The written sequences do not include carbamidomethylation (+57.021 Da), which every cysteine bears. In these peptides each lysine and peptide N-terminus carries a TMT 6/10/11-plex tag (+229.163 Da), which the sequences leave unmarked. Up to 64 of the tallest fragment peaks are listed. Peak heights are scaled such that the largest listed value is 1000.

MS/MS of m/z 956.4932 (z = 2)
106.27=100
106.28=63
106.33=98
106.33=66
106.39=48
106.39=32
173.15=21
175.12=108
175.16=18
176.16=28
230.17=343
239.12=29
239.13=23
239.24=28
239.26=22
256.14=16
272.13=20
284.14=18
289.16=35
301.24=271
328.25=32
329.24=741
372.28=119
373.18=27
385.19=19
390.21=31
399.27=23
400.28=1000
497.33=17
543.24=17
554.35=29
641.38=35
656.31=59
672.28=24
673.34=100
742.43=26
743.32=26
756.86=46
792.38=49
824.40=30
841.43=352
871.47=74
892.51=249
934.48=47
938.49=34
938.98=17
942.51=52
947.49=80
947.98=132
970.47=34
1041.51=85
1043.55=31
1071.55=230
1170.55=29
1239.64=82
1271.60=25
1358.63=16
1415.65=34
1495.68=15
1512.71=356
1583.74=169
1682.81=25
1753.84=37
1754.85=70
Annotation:
175.12  y1
289.16  y2
390.21  y3
673.34  y5
841.43  y7
970.47  y8
1041.51  y9
1170.55  y10
1271.60  y11
1358.63  y12
1415.65  y13
1512.71  y14
756.86  y14++
1583.74  y15
792.38  y15++
329.24  b1
400.28  b2
497.33  b3
554.35  b4
641.38  b5
742.43  b6
871.47  b7
942.51  b8
1071.55  b9
1239.64  b11
272.13  y2-NH3
373.18  y3-NH3
656.31  y5-NH3
824.40  y7-NH3
1495.68  y14-NH3
301.24  a1
372.28  a2
1043.55  a9
947.49  precursor-H2O++
947.98  precursor-NH3++
256.14  PW-CO internal
284.14  PW internal
385.19  PWT internal
543.24  PGSTEA internal
230.17  cleaved tag
Plausible peptides:
1. VAPGSTEAEPAPWTNR 99%
Modifications: only the fixed ones
Formula: C81[13C]4H131N22[15N]O27
Intensity explained: 81%
Cleavages seen: 13 of 15
From protein: Phenylalanine--tRNA ligase beta subunit (pheT, A0ABX6NKZ4)

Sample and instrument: Derived from Oceanidesulfovibrio marinus. Recorded for this sample: run type: fraction series; strain: CS1; material: cells. The digestion used trypsin. The measurements used Q Exactive Plus as the mass spectrometer and HCD for fragmentation.